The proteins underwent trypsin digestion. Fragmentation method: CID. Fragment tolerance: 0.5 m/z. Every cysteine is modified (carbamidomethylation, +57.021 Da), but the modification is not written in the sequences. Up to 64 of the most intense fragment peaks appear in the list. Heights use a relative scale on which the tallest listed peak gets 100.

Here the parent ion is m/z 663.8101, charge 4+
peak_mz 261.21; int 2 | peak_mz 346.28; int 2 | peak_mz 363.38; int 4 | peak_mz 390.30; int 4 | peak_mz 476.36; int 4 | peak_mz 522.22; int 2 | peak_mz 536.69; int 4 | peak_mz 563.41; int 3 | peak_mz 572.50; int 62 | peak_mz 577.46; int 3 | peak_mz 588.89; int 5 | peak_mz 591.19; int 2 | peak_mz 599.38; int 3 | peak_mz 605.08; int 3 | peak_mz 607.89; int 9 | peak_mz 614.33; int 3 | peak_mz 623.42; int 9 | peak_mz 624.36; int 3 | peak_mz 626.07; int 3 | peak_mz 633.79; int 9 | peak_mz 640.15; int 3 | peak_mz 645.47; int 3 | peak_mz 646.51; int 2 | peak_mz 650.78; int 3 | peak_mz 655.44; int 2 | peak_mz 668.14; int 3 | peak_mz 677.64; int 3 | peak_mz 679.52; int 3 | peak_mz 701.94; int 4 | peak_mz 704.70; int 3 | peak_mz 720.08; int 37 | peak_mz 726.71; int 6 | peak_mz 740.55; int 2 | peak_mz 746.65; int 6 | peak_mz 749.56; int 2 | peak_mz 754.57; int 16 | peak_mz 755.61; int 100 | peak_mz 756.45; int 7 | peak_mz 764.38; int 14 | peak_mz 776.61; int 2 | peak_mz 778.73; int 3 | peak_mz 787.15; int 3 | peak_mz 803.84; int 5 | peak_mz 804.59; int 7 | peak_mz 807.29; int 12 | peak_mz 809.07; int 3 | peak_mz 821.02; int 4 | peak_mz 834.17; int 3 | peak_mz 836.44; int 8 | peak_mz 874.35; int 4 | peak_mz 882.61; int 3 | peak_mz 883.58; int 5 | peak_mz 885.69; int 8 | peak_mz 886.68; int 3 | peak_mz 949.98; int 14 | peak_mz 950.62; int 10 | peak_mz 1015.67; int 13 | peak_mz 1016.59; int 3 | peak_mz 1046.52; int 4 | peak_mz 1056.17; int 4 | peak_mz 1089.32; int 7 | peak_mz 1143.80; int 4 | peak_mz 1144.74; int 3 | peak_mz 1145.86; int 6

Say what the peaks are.
- 476.36: y4
- 623.42: y5 +F
- 754.57: y6 +M
- 883.58: y7 +E
- 1046.52: y8 +Y
- 1143.80: y9 +P
- 572.50: y9²⁺
- 607.89: y10²⁺ +A
- 720.08: b12²⁺
- 755.61: b13²⁺ +A
- 885.69: b15²⁺ +PY
- 949.98: b16²⁺ +E
- 633.79: b16³⁺
- 1015.67: b17²⁺ +M
- 1089.32: b18²⁺ +F
- 1145.86: b19²⁺ +L
- 764.38: b19³⁺
- 807.29: b20³⁺ +E
- 624.36: y5+i
- 1144.74: y9+i

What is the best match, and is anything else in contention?
  FKDAMHLADFFDAPYEMFLESK: 99%

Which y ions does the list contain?
y4, y5, y6, y7, y8, y9 and y10.

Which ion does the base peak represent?
m/z 755.61 is due to b13²⁺, that is, the first 13 residues (FKDAMHLADFFDA), charge 2+.

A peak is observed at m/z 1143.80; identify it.
Peak m/z 1143.80 -> y9: the last 9 residues (PYEMFLESK), charge 1+.